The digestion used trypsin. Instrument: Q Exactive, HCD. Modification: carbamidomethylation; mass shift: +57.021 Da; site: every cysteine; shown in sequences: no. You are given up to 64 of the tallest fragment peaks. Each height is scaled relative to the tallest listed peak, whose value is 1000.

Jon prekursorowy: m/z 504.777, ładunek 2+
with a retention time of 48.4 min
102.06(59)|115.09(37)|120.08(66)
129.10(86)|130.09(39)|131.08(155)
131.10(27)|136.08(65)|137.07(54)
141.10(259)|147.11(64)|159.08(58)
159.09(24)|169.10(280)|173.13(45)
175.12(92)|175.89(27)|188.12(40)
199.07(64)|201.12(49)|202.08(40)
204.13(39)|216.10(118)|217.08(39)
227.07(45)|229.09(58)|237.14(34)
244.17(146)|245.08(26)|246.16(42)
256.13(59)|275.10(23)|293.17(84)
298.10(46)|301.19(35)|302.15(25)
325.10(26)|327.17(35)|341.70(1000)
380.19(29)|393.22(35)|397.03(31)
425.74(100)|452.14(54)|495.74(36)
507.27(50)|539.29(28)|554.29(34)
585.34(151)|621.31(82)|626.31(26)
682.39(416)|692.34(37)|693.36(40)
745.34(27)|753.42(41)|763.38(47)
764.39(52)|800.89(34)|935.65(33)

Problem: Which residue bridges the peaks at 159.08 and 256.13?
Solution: Peak-to-peak difference 97.05; matches proline (P), residue mass 97.05.

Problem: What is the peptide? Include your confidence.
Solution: SAPAPPGGAVGK, confident, 99%

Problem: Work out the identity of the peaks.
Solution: 147.11 y1 | 204.13 y2 | 585.34 y7 | 293.17 y7(2+) | 682.39 y8 | 341.70 y8(2+) | 753.42 y9 | 425.74 y10(2+) | 159.08 b2 | 256.13 b3 | 327.17 b4 | 129.10 y1-H2O | 130.09 y1-NH3 | 131.08 a2 | 141.10 int AP-CO | 169.10 int AP | 380.19 int PPGGA

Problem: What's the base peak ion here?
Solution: The ion y8(2+) accounts for m/z 341.70: the last 8 residues (PPGGAVGK), charge 2+.

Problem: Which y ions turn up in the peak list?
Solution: y1, y2, y7, y8, y9 and y10.